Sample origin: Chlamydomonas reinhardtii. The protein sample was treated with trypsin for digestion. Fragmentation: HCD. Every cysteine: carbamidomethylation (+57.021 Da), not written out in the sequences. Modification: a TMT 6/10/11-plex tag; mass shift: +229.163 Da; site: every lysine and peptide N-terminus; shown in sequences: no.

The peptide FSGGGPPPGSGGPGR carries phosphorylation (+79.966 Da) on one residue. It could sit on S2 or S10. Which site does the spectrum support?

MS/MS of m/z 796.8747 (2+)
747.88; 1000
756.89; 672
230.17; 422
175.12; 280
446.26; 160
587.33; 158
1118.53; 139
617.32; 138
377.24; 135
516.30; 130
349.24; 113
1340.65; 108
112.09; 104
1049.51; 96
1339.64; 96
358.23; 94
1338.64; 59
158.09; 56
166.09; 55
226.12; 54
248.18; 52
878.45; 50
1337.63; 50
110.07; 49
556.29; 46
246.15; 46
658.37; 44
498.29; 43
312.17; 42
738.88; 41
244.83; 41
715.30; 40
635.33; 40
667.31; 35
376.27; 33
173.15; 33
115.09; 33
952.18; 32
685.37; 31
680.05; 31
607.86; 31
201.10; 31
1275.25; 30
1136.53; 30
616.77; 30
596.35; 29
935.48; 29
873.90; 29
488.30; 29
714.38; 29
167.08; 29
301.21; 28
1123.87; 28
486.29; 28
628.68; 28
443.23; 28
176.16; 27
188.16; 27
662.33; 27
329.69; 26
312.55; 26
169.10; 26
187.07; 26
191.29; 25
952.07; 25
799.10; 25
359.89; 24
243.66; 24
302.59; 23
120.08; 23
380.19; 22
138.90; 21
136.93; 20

Looking at b5 at 715.30, y10 at 878.45 and y13 at 1049.51, the match is with S2, not with S10. The site is S2: FS(ph)GGGPPPGSGGPGR.

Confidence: almost certain, 99%
Explained peaks:
R-NH3 immonium 112.09
F immonium 120.08
y1-NH3 158.09
y1 175.12
tag ion 230.17
y3-NH3 312.17
a1 349.24
b1 377.24
y5 443.23
b2-H3PO4 446.26
b5-H3PO4 617.32
y8-NH3 667.31
b6-H3PO4 714.38
b5 715.30
prec-H3PO4++ 747.88
y10 878.45
y11 935.48
y13 1049.51
y14-H3PO4 1118.53